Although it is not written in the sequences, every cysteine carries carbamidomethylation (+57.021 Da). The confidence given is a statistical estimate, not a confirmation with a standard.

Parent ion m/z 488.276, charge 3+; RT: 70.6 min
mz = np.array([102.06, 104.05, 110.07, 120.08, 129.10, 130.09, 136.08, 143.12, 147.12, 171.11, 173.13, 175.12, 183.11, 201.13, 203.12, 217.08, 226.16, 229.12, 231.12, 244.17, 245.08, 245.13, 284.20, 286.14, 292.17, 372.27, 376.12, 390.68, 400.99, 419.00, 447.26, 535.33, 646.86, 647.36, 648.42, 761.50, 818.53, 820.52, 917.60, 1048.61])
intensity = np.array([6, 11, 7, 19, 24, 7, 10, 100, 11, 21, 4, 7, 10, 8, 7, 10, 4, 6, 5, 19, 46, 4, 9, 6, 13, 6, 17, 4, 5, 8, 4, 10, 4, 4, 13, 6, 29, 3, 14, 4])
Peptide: GIDEMVGIIYKPK
Assignment confidence: 99%
Close rivals: none
PTMs: none | Calculated mass: 1461.7901 Da | Bonds covered: 10 of 12 | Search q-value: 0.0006 | Protein: U5 small nuclear ribonucleoprotein 200 kDa helicase (SNRNP200, O75643) | Observed mass: 1461.806 Da
Fragment ions:
imm E	102.06
imm M	104.05
y1-H2O	129.10
y1-NH3	130.09
imm Y	136.08
a2	143.12
y1	147.12
b2	171.11
ID-CO internal	201.13
MV-CO internal	203.12
DE-CO internal	217.08
ID internal	229.12
MV internal	231.12
y2	244.17
DE internal	245.08
GII internal	284.20
b3	286.14
YK internal	292.17
y3	372.27
DEM internal	376.12
GIIY internal	447.26
y4	535.33
y11^2	646.86
y11^2 13C	647.36
y5	648.42
y6	761.50
y7	818.53
y8	917.60

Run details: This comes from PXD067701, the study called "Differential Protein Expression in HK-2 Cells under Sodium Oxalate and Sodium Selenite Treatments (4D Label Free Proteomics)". Derived from Homo sapiens. Cleavage enzyme: trypsin. Mass spectrometer Q Exactive, fragmentation HCD.